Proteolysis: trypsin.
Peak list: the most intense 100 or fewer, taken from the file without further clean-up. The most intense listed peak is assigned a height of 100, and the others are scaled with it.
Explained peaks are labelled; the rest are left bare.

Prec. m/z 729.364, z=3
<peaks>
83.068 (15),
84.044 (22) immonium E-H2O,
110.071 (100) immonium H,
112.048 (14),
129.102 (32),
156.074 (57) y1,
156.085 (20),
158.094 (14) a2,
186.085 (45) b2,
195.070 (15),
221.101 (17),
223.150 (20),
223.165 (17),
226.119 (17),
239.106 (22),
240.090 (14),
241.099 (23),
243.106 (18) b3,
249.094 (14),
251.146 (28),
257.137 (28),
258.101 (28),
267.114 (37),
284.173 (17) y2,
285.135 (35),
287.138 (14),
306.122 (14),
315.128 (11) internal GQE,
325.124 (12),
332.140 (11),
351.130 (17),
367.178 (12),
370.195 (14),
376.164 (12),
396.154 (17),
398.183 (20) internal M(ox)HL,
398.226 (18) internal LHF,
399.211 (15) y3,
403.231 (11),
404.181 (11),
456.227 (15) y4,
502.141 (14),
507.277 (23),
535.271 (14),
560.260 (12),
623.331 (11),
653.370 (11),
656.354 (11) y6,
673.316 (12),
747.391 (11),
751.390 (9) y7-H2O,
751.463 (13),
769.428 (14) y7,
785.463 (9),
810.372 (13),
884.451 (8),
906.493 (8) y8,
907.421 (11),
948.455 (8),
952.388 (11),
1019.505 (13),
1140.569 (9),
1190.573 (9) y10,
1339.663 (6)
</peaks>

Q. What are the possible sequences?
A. NAGQEVM(ox)HLHFHILSGDKH
Confidence: 99%

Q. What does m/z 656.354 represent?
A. The peak at m/z 656.354 is y6: the last 6 residues (LSGDKH), charge 1+.

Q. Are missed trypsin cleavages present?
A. 1 in total, after K18.